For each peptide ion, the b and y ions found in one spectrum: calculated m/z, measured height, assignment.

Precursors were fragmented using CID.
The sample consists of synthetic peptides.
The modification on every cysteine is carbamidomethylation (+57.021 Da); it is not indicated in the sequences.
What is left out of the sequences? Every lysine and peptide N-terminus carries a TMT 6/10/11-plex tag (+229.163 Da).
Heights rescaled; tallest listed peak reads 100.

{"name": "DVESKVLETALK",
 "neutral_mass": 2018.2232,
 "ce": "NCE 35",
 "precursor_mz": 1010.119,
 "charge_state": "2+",
 "productMz": [1675.041, 1643.962, 1575.972, 1530.878, 1459.841, 1446.930, 1359.898, 1358.793, 1229.751, 1116.667, 1017.598, 1002.640, 903.571, 838.024, 822.485, 790.487, 788.490, 765.943, 730.424, 723.968, 680.452, 661.445, 660.340, 615.379, 573.308, 560.397, 489.360, 444.266, 376.276, 345.197],
 "I": [2, 17, 3, 10, 7, 10, 14, 21, 15, 14, 6, 5, 19, 100, 8, 10, 3, 9, 4, 24, 6, 20, 2, 2, 5, 7, 10, 3, 15, 5],
 "ann": ["y11", "b11", "y10", "b10", "b9", "y9", "y8", "b8", "b7", "b6", "b5", "y7", "y6", "y11²⁺", "b11²⁺", "y5", "y10²⁺", "b10²⁺", "b9²⁺", "y9²⁺", "y8²⁺", "y4", "b4", "b7²⁺", "b3", "y3", "y2", "b2", "y1", "b1"]}

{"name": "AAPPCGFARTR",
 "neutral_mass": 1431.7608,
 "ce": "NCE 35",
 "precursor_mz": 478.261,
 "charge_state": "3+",
 "productMz": [964.478, 867.425, 783.402, 726.381, 707.395, 650.373, 629.832, 579.308, 566.788, 531.269, 503.305, 469.297, 434.216, 432.268, 372.244, 354.201, 325.690, 301.207, 276.167, 252.156, 216.638, 175.119],
 "I": [1, 3, 12, 6, 11, 3, 36, 17, 22, 42, 12, 64, 12, 10, 100, 22, 8, 8, 7, 6, 7, 17],
 "ann": ["y8", "y7", "b6", "b5", "y6", "y5", "b10²⁺", "b9²⁺", "y10²⁺", "y9²⁺", "y4", "b3", "y7²⁺", "y3", "b2", "y6²⁺", "y5²⁺", "b1", "y2", "y4²⁺", "y3²⁺", "y1"]}

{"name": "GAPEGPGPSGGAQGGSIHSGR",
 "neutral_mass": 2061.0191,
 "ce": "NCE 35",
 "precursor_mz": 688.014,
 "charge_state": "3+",
 "productMz": [1607.752, 1324.635, 1292.643, 1267.614, 1170.561, 1164.585, 1093.548, 1083.529, 1036.526, 1026.508, 979.505, 969.486, 944.461, 915.950, 898.449, 888.425, 872.434, 852.906, 804.380, 795.420, 770.390, 739.858, 738.398, 713.369, 711.348, 662.821, 656.347, 641.346, 634.311, 585.784, 584.324, 569.315, 542.268, 513.757, 485.247, 456.231, 449.728, 385.699, 358.229, 319.172, 287.192, 232.140, 228.619],
 "I": [4, 8, 2, 13, 2, 12, 7, 12, 9, 16, 21, 21, 9, 13, 37, 6, 31, 13, 4, 66, 73, 57, 7, 29, 43, 10, 38, 100, 47, 21, 72, 39, 18, 21, 12, 31, 13, 6, 21, 32, 5, 10, 4],
 "ann": ["y18", "y15", "b13", "y14", "y13", "b12", "b11", "y12", "b10", "y11", "b9", "y10", "b20²⁺", "b19²⁺", "y9", "y20²⁺", "b18²⁺", "y19²⁺", "y18²⁺", "b7", "y8", "y17²⁺", "b6", "y7", "y16²⁺", "y15²⁺", "y6", "b5", "y14²⁺", "y13²⁺", "b4", "y5", "y12²⁺", "y11²⁺", "y10²⁺", "y4", "y9²⁺", "y8²⁺", "b2", "y3", "b1", "y2", "y4²⁺"]}

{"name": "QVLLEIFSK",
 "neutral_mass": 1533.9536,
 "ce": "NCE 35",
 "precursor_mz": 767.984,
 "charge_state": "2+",
 "productMz": [1177.739, 1159.692, 1078.671, 1072.660, 965.587, 925.592, 852.503, 812.508, 723.460, 683.465, 610.376, 570.381, 463.308, 457.297, 376.276, 358.229],
 "I": [61, 17, 77, 31, 73, 65, 75, 100, 75, 71, 95, 83, 46, 61, 24, 69],
 "ann": ["y8", "b8", "y7", "b7", "y6", "b6", "y5", "b5", "y4", "b4", "y3", "b3", "y2", "b2", "y1", "b1"]}

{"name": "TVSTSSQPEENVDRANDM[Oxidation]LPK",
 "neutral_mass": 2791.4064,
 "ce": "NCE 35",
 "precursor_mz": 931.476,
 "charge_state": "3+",
 "productMz": [1603.765, 1275.627, 1231.605, 1182.071, 1160.550, 1146.584, 1104.008, 1030.490, 972.977, 920.489, 880.437, 823.922, 759.401, 733.448, 595.332, 473.328],
 "I": [10, 7, 7, 7, 7, 7, 3, 100, 3, 10, 3, 7, 3, 20, 13, 20],
 "ann": ["b13", "b10", "y20²⁺", "y19²⁺", "b19²⁺", "b9", "b18²⁺", "b17²⁺", "b16²⁺", "b7", "b14²⁺", "y12²⁺", "y11²⁺", "y4", "y8²⁺", "y2"]}

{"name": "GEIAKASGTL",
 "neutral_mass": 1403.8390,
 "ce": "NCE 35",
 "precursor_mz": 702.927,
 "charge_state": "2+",
 "productMz": [1172.704, 1118.662, 1028.651, 989.619, 957.613, 876.535, 805.498, 637.379, 600.355, 586.856, 558.345, 529.318, 514.829, 479.310, 416.234, 287.192],
 "I": [2, 7, 3, 27, 9, 33, 21, 100, 15, 54, 61, 21, 54, 60, 40, 5],
 "ann": ["b8", "y9", "b6", "y8", "b5", "y7", "y6", "b9²⁺", "b4", "b8²⁺", "b7²⁺", "b3", "b6²⁺", "b5²⁺", "b2", "b1"]}

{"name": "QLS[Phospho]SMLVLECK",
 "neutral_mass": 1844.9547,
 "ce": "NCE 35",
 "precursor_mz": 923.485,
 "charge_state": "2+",
 "productMz": [1488.740, 1470.693, 1375.656, 1310.663, 1208.658, 1181.620, 1121.626, 1068.536, 990.586, 969.468, 877.501, 856.384, 778.433, 744.874, 725.343, 665.349, 638.311, 604.833, 561.317, 536.306, 471.313, 376.276, 358.229],
 "I": [7, 5, 10, 18, 97, 16, 20, 46, 43, 30, 74, 30, 100, 4, 4, 49, 3, 2, 3, 58, 30, 22, 42],
 "ann": ["y10", "b10", "y9", "b9", "y8", "b8", "y7", "b7", "y6", "b6", "y5", "b5", "y4", "y10²⁺", "b4", "y3", "b3", "y8²⁺", "y7²⁺", "y2", "b2", "y1", "b1"]}